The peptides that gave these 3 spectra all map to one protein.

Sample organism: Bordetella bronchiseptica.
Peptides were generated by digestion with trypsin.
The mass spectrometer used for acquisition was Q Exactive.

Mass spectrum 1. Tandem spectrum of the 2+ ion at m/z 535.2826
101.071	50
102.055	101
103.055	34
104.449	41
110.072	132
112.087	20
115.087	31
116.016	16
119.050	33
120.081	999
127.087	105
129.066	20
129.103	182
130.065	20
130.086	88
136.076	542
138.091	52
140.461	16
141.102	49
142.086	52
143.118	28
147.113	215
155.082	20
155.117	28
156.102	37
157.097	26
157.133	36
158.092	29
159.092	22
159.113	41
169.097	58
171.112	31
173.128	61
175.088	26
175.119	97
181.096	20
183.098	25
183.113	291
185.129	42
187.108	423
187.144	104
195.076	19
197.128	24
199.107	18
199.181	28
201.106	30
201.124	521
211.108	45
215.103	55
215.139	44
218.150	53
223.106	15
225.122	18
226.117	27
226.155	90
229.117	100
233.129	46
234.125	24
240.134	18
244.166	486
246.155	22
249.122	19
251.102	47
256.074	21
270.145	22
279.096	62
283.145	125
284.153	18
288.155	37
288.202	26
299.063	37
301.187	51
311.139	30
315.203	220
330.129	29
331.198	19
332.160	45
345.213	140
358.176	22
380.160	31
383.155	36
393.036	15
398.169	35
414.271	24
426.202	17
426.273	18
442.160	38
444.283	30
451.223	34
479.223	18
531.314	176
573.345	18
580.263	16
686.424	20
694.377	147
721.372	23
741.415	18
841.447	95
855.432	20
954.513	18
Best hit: EVFYSVTPK, confident
Ions assigned:
102.055 a1
120.081 F immonium
129.103 y1-H2O
130.086 y1-NH3
136.076 Y immonium
147.113 y1
159.113 internal SV-CO
169.097 internal SV-H2O
171.112 internal TP-CO
181.096 internal TP-H2O
187.108 internal SV
199.107 internal TP
201.124 a2
211.108 b2-H2O
223.106 internal YS-CO
226.155 y2-H2O
229.117 b2
244.166 y2
251.102 internal YS
270.145 internal SVT-H2O
283.145 internal FY-CO
288.155 internal SVT
311.139 internal FY
345.213 y3
358.176 b3-H2O
380.160 internal FYS-H2O
398.169 internal FYS
426.273 y4-H2O
444.283 y4
531.314 y5
694.377 y6
841.447 y7

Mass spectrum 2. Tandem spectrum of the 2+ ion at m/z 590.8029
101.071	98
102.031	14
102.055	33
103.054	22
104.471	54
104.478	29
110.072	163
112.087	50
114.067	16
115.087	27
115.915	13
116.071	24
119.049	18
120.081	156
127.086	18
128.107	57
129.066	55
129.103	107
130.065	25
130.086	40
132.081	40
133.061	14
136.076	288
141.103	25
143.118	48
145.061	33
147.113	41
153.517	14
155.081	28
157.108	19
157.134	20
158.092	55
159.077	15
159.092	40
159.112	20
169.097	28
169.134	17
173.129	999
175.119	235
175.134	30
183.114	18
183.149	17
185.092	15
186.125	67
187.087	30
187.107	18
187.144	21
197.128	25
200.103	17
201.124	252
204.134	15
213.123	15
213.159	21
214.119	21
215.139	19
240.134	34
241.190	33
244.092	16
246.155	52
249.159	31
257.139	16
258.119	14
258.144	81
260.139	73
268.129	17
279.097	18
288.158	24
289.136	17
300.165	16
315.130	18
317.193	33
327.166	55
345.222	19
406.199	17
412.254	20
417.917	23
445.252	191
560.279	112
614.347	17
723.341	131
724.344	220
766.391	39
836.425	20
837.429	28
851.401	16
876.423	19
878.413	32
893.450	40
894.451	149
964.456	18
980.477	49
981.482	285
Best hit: SLSGLYDQAAR, confident
Ions assigned:
101.071 Q immonium
112.087 R-NH3 immonium
136.076 Y immonium
145.061 internal SG
157.108 y1-H2O
158.092 y1-NH3
173.129 a2
175.119 y1
183.114 b2-H2O
200.103 internal QA
201.124 b2
240.134 internal LSG-H2O
244.092 internal DQ
246.155 y2
258.144 internal LSG
279.097 internal YD
288.158 b3
300.165 y3-NH3
315.130 internal DQA
317.193 y3
327.166 b4-H2O
445.252 y4
560.279 y5
723.341 y6
836.425 y7
876.423 y8-NH3
893.450 y8
980.477 y9

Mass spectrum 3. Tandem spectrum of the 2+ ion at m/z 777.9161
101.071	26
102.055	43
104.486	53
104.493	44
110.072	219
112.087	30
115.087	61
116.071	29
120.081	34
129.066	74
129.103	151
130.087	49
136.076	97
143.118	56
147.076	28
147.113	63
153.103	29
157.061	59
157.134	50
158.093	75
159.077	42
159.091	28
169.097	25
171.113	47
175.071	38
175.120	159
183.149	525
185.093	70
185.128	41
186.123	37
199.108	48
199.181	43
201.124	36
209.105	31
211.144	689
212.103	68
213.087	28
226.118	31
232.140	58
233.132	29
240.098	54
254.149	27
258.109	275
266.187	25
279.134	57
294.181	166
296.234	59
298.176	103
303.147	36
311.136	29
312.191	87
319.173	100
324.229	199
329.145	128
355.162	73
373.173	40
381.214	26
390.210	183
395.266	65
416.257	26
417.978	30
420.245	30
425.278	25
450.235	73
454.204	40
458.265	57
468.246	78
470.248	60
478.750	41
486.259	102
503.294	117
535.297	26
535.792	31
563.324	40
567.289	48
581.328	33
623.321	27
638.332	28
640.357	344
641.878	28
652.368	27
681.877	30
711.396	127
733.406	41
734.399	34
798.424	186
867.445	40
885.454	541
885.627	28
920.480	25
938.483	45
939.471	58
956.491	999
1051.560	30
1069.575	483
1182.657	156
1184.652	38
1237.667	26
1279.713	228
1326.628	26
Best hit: SSTPLIASSAHLASGR, confident
Ions assigned:
110.072 H immonium
112.087 R-NH3 immonium
147.076 a2
157.061 b2-H2O
157.134 internal IA-CO
158.093 y1-NH3
159.077 internal AS
171.113 internal TP-CO
175.071 b2
175.120 y1
183.149 internal PL-CO
185.128 internal IA
199.108 internal TP
209.105 internal AH
211.144 internal PL
232.140 y2
258.109 b3-H2O
294.181 internal TPL-H2O
312.191 internal TPL
319.173 y3
324.229 internal PLI
355.162 b4-H2O
373.173 b4
390.210 y4
395.266 internal PLIA
425.278 internal TPLI
458.265 a5
468.246 b5-H2O
478.750 y10^2
486.259 b5
503.294 y5
535.297 y11^2
581.328 b6-H2O
623.321 y6-NH3
640.357 y6
652.368 b7-H2O
681.877 y14-H2O^2
711.396 y7
734.399 y15^2
798.424 y8
867.445 y9-H2O
885.454 y9
938.483 y10-H2O
939.471 y10-NH3
956.491 y10
1051.560 y11-H2O
1069.575 y11
1182.657 y12
1279.713 y13

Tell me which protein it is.
Winged helix DNA-binding domain protein (L490_2795, A0ABR4RJR9).

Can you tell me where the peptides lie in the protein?
SSTPLIASSAHLASGR (2-17), EVFYSVTPK (107-115), SLSGLYDQAAR (155-165).

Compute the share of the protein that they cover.
Of 170 residues, they cover 36 (21%).